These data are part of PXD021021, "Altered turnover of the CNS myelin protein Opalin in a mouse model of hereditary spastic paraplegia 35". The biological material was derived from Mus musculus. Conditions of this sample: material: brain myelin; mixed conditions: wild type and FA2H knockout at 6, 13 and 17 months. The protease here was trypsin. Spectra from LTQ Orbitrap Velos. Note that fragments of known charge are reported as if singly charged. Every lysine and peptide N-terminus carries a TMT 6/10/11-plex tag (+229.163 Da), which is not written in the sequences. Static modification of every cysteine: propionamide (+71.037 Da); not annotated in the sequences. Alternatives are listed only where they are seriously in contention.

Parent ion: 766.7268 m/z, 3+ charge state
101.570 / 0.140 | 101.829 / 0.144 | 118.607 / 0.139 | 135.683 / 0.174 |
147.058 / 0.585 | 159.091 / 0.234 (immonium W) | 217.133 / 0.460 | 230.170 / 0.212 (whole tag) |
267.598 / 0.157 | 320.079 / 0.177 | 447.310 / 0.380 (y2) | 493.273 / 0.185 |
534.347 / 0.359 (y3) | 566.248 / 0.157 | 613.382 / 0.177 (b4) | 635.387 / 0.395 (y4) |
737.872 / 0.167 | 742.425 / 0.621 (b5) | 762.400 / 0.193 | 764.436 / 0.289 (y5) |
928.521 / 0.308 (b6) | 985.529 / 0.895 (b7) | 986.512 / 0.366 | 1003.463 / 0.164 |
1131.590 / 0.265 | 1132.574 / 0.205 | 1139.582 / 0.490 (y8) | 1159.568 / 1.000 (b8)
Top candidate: ALAQEWGCPFMETSAK (prob. 0.99)
Modified residues: only the fixed ones | Calculated monoisotopic mass: 2297.1590 Da | Cleavages seen: 9 of 15 | Protein: Ras-related protein Rap-2c (Rap2c, Q8BU31) | Location: 133-148